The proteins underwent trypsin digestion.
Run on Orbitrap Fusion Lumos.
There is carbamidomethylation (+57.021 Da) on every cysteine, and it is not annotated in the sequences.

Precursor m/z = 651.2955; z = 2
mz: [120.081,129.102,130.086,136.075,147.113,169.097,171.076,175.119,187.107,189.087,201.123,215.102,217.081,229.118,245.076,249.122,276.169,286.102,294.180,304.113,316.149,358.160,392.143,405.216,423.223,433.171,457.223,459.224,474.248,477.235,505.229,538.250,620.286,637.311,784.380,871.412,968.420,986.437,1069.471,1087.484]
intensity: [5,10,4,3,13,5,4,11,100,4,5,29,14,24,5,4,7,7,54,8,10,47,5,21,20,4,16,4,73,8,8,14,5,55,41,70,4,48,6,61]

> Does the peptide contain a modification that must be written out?
No modifications to list.

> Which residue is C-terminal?
Arginine, i.e. R.

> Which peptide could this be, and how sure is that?
1) DVTDSFYPAMR | near certain, 99%

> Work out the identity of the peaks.
175.119 y1; 474.248 y4; 637.311 y5; 784.380 y6; 871.412 y7; 986.437 y8; 1087.484 y9; 215.102 b2; 316.149 b3; 457.223 y4-NH3; 620.286 y5-NH3; 968.420 y8-H2O; 1069.471 y9-H2O; 187.107 a2; 169.097 internal PA; 189.087 internal TD-CO; 201.123 internal VT; 217.081 internal TD; 286.102 internal TDS-H2O; 304.113 internal TDS; 120.081 F immonium; 136.075 Y immonium

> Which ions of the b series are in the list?
b2 and b3.

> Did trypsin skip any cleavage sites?
Count: 0.

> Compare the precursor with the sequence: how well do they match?
By calculation the m/z is 651.2952, which means an error of +0.5 ppm.

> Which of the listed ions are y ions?
y1, y4, y5, y6, y7, y8 and y9.